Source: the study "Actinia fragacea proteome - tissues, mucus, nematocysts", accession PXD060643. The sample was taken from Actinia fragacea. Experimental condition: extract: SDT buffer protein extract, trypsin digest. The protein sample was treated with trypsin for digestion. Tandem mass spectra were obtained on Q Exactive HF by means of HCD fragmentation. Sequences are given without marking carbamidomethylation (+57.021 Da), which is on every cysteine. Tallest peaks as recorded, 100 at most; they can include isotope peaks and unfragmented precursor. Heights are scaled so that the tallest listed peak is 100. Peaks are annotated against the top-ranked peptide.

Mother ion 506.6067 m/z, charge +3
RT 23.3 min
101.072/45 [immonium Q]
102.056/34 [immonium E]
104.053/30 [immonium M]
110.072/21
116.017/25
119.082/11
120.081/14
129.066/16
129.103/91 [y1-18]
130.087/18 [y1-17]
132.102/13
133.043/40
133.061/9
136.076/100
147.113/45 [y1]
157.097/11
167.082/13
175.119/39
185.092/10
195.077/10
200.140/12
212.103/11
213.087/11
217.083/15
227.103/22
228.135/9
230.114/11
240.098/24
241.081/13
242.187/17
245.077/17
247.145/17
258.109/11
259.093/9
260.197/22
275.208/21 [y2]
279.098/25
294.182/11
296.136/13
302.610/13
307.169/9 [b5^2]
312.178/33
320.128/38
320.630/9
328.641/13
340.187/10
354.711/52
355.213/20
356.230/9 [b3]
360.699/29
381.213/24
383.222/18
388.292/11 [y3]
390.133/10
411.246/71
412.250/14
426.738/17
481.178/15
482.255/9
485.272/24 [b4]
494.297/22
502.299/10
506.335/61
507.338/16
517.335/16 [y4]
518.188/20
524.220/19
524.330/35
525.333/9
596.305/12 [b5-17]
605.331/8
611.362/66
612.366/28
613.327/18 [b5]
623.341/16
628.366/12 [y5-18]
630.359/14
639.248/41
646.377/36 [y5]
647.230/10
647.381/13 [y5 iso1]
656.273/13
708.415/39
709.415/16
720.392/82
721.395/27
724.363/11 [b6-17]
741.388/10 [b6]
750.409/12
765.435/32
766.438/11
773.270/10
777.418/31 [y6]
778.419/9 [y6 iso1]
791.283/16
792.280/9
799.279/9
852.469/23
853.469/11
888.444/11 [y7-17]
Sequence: KNLEQQMEELKK (confidence 0.98)
PTMs: none
Chemical formula: C64H112N18O22S
Calculated monoisotopic mass: 1516.7919 Da
Precursor error: +4.2 ppm
Matched intensity: 23%
Cleavages seen: 9 of 11
Observed mass: 1516.798 Da
Likely co-fragmented peptide: QEYDESGPSIVHR, charge 3, m/z 506.24; its peaks: 175.119 (y1) | 258.109 (b2) | 312.178 (y2) | 411.246 (y3) | 524.330 (y4) | 611.362 (y5) | 708.415 (y6) | 765.435 (y7) | 852.469 (y8)